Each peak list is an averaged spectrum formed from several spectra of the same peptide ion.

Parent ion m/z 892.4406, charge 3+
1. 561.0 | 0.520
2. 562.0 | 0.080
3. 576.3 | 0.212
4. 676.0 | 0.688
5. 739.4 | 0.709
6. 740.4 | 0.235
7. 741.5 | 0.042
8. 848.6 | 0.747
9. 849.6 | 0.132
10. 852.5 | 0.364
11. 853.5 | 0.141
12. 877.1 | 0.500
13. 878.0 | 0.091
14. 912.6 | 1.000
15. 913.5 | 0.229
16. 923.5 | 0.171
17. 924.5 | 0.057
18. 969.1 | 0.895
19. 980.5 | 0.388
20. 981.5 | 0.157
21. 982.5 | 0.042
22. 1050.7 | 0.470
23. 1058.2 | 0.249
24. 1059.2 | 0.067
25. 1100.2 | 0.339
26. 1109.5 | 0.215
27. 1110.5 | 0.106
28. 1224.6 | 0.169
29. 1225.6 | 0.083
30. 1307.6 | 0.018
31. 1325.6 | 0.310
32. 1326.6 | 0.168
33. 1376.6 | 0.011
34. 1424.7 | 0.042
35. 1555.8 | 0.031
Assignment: (itraq4)-ATEDK(itraq4)SAEMVTDEGAIYVTSNR
Posterior probability: 0.99
Modifications: an iTRAQ 4-plex tag on the N-terminus and an iTRAQ 4-plex tag on K5 | Molecular formula: C106[13C]6H183N29[15N]2O42S | Explained intensity: 93% | Cleavages seen: 12 of 21 | Protein: Photosystem II stability/assembly factor HCF136, chloroplastic (HCF136, O82660) | Position in protein: 194-215 | Residues the ladder does not order: A1-D4, K5-E8, T19-R22
Labelled peaks: 912.6 b15²⁺, 969.1 b16²⁺, 848.6 b13²⁺, 739.4 y6, 676.0 b10²⁺, 561.0 b8²⁺, 877.1 b14²⁺, 1050.7 b17²⁺, 980.5 y9, 852.5 y7, 1100.2 b18²⁺, 1325.6 y12, 1058.2 y18²⁺, 740.4 y6+i, 1109.5 y10, 576.3 y5, 923.5 y8, 1224.6 y11, 1326.6 y12+i, 981.5 y9+i, 853.5 y7+i, 1110.5 y10+i, 1225.6 y11+i, 924.5 y8+i, 1424.7 y13, 1555.8 y14, 1307.6 y12-H2O

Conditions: Material from Arabidopsis thaliana was analysed. Spectra were acquired by CID fragmentation. MS2 resolution: low (0.5 m/z tolerance).